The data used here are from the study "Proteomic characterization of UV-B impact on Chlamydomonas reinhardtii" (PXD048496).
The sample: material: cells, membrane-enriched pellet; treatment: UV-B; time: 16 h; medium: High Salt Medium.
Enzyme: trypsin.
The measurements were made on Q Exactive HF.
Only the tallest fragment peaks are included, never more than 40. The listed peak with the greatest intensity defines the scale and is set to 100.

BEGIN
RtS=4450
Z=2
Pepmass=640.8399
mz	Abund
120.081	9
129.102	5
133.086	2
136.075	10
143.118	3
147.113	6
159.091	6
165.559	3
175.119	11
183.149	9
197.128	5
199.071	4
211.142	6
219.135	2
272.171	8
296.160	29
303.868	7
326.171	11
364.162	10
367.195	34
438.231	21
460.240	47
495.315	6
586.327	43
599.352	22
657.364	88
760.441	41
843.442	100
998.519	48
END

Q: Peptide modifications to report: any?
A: Yes, it carries cyclisation to pyroglutamate on the N-terminus.

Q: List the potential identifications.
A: [Gln->pyro-Glu]-QALAAWASGGLPR
Chance of being right: 0.99

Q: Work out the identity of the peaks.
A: 175.119 y1 | 272.171 y2 | 586.327 y6 | 657.364 y7 | 843.442 y8 | 296.160 b3 | 367.195 b4 | 438.231 b5 | 183.149 LP-CO internal | 211.142 LP internal | 159.091 immonium W

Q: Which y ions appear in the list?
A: y1, y2, y6, y7 and y8.